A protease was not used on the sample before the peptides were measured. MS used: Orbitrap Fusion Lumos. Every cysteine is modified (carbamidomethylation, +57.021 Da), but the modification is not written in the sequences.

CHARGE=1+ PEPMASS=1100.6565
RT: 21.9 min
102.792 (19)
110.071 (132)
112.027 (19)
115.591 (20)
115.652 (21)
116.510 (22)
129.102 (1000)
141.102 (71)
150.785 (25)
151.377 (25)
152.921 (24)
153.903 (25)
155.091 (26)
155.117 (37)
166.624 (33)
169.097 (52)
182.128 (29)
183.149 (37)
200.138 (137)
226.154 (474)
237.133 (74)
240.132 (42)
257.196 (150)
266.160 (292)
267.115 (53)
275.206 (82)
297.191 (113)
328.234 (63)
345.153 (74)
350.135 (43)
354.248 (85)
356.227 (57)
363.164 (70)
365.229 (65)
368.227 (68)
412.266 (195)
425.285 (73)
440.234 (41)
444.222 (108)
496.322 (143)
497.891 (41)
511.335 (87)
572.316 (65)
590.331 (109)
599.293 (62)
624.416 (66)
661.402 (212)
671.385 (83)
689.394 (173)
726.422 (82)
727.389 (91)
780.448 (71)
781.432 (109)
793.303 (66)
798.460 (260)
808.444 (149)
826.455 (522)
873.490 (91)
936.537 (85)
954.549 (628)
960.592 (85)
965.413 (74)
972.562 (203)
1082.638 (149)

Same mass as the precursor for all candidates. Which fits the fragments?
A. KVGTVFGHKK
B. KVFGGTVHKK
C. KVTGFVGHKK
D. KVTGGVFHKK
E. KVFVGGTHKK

KVFGGTVHKK, listed as B. b and y ion matches: 7 for A, 10 for B, 7 for C, 7 for D and 8 for E.

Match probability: 99%
Peak labels: 110.071 [imm H]; 129.102 [y1-H2O]; 257.196 [y2-H2O]; 275.206 [y2]; 363.164 [int. FGGT]; 365.229 [int. VHK]; 412.266 [y3]; 511.335 [y4]; 572.316 [b6-H2O]; 590.331 [b6]; 661.402 [a7]; 671.385 [b7-H2O]; 689.394 [b7]; 726.422 [y7]; 798.460 [a8]; 808.444 [b8-H2O]; 826.455 [b8]; 873.490 [y8]; 936.537 [b9-H2O]; 954.549 [b9]; 972.562 [y9]; 1082.638 [precursor-H2O]